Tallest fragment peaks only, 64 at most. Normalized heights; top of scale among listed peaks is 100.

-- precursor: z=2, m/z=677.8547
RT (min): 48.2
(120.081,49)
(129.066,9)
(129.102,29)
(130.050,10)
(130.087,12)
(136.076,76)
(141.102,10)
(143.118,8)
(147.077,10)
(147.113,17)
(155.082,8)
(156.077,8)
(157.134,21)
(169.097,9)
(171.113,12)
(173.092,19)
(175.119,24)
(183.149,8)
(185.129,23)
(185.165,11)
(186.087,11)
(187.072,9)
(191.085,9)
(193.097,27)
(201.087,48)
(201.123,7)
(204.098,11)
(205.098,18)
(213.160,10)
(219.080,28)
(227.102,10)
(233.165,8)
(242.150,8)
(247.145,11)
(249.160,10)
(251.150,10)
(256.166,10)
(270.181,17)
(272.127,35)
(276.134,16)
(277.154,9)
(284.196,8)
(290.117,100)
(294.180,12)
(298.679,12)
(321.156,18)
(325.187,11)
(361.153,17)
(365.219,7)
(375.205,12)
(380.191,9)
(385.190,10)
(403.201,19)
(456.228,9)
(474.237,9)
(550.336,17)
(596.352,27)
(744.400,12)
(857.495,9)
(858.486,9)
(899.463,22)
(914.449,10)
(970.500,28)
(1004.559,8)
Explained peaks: y1+ 175.119; y4+ 550.336; y7+ 899.463; y8+ 970.500; b2+ 201.087; b3+ 272.127; a2+ 173.092; ALA internal 256.166; imm F 120.081; imm Y 136.076
First choice: AEALASFDYIVR (confidence 99%)
Modified residues: none | Mass error: +1.5 ppm | Intensity explained: 30% | Bonds covered: 6 of 11 | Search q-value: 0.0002 | Protein: Prostaglandin E synthase 2 (Ptges2, Q8BWM0) | Observed mass: 1353.695 Da | Peptide ends: one end was not made by the enzyme | Residues whose order the peaks leave open: A1-E2, S6-D8, Y9-V11

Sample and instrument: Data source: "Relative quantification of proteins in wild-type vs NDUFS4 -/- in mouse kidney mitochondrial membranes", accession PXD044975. organism=Mus musculus. Conditions of this sample: material: kidney mitochondrial membranes; genotype: wild type; health: healthy; time: age 4-5 weeks. Proteins were subjected to digestion with trypsin. Fragmentation by HCD; spectra measured on Q Exactive HF.